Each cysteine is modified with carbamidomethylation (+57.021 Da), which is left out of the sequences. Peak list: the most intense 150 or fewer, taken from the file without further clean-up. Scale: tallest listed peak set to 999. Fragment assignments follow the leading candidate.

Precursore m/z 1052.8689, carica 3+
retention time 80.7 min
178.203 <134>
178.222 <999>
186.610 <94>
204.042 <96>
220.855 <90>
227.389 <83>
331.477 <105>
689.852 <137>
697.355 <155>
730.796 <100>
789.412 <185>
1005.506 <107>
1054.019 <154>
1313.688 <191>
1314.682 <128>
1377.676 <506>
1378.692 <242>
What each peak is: 1005.51 [y9] | 1377.68 [y12] | 697.36 [b12 2+] | 789.41 [b14 2+] | 1313.69 [y12-CH4SO] | 1314.68 [y12-CH4SO isotope]
Interpretation: GTLK(+114.04)GHNGWVTQIATTPQFPDM(+15.99)ILSASR - 60%

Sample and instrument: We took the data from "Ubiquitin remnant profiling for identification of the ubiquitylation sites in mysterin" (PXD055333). Organism of origin: Homo sapiens. Protease: trypsin. Which instrument and fragmentation? Orbitrap Fusion Lumos and HCD.